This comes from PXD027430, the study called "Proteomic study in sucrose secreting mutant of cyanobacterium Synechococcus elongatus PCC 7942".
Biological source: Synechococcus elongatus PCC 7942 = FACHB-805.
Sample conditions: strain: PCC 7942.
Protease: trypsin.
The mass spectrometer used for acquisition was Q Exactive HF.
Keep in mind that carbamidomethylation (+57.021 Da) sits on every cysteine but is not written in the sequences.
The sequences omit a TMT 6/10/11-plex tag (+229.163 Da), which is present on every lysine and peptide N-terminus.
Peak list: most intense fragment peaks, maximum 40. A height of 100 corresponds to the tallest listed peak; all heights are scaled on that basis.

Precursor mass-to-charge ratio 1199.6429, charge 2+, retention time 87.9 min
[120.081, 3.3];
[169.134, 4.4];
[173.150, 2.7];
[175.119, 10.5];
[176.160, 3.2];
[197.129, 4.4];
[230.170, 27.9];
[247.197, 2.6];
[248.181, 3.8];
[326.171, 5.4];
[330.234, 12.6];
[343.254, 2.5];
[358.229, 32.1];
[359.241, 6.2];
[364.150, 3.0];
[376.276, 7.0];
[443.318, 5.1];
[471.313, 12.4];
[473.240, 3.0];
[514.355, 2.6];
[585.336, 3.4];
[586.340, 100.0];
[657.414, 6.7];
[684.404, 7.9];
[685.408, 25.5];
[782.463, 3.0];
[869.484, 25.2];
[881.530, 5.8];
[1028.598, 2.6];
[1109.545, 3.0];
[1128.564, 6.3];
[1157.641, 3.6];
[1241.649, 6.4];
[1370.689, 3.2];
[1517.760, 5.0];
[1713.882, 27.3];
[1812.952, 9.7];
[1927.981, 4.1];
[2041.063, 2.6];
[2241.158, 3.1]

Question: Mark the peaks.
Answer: 586.34 (b3), 358.23 (b1), 230.17 (intact tag), 1713.88 (y16), 685.41 (b4), 869.48 (y8), 330.23 (a1), 471.31 (b2), 175.12 (y1), 1812.95 (y17), 684.40 (y6), 657.41 (a4), 1241.65 (y12), 1128.56 (y11), 359.24 (y3), 881.53 (b6), 326.17 (internal-PVE), 443.32 (a2), 1517.76 (y14), 197.13 (internal-VP), 169.13 (internal-VP-CO), 1927.98 (y18), 1157.64 (b8), 120.08 (immonium F), 1370.69 (y13), 473.24 (internal-PVFE), 782.46 (b5), 1028.60 (b7), 2041.06 (y19)

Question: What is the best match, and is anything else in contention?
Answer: QIDVPVFELGSDANPVEIAR
Reliability: 99%
Other contenders: n/a